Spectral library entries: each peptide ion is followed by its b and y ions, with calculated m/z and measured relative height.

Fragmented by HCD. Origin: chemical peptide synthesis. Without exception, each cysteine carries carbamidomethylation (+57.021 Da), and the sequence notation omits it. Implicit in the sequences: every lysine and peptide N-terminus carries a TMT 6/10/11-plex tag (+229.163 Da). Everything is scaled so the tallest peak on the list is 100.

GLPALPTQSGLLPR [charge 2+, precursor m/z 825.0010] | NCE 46
175.119|12 [y1]
272.172|22 [y2]
287.192|100 [b1]
385.256|6 [y3]
400.276|55 [b2]
497.328|12 [b3]
498.340|5 [y4]
555.361|7 [y5]
568.366|56 [b4]
625.367|1 [y12^2]
642.393|7 [y6]
681.450|47 [b5]
770.452|5 [y7]
871.500|4 [y8]
879.550|2 [b7]
968.552|26 [y9]
1081.636|5 [y10]
1094.641|1 [b9]
1151.662|2 [b10]
1152.674|5 [y11]
1249.726|24 [y12]
1362.810|1 [y13]

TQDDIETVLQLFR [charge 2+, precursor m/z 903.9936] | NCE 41
175.119|60 [y1]
322.187|14 [y2]
331.218|32 [b1]
435.271|12 [y3]
459.276|15 [b2]
563.330|10 [y4]
574.303|40 [b3]
617.346|7 [y10^2]
676.414|12 [y5]
689.330|100 [b4]
775.482|9 [y6]
802.414|34 [b5]
876.530|25 [y7]
931.457|40 [b6]
1005.573|12 [y8]
1032.505|31 [b7]
1118.657|40 [y9]
1131.573|16 [b8]
1233.684|24 [y10]
1244.657|10 [b9]
1348.711|7 [y11]
1372.716|3 [b10]
1476.769|5 [y12]
1632.868|5 [b12]

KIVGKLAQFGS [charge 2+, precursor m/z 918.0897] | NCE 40
587.428|100 [b1]
607.434|73 [b5^2]
663.976|66 [b6^2]
699.494|63 [b7^2]
700.512|50 [b2]
763.523|62 [b8^2]
799.581|36 [b3]
837.058|13 [b9^2]
856.602|15 [b4]
865.568|6 [b10^2]
1036.599|19 [y8]
1135.667|12 [y9]
1213.860|9 [b5]
1248.751|7 [y10]

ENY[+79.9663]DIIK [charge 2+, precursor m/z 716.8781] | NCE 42
359.213|44 [b1]
376.276|100 [y1]
473.256|25 [b2]
489.360|41 [y2]
602.444|37 [y3]
716.285|5 [b3]
831.312|99 [b4]
944.396|26 [b5]
960.500|4 [y5]
1057.480|15 [b6]
1074.543|6 [y6]

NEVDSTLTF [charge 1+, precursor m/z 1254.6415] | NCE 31
344.213|15 [b1]
473.256|54 [b2]
572.324|33 [b3]
687.351|100 [b4]
774.383|38 [b5]
875.431|65 [b6]
988.515|57 [b7]
1089.562|31 [b8]

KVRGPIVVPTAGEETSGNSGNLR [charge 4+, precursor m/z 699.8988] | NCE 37
175.119|30 [y1]
288.203|7 [y2]
294.218|3 [b1^2]
370.590|2 [b6^3]
402.246|3 [y3]
403.613|12 [b7^3]
436.636|21 [b8^3]
459.267|12 [y4]
468.987|5 [b9^3]
502.669|10 [b10^3]
526.348|5 [b11^3]
545.355|6 [b12^3]
546.299|15 [y5]
555.382|17 [b6^2]
587.428|5 [b1]
588.370|4 [b13^3]
604.916|58 [b7^2]
654.450|100 [b8^2]
660.342|12 [y6]
702.976|4 [b9^2]
717.364|42 [y7]
753.500|31 [b10^2]
789.019|16 [b11^2]
804.396|46 [y8]
817.530|37 [b12^2]
882.051|25 [b13^2]
905.444|28 [y9]
946.572|11 [b14^2]
1034.486|11 [y10]
1163.529|2 [y11]
1208.824|3 [b7]
1220.550|5 [y12]
1291.587|3 [y13]
1307.893|4 [b8]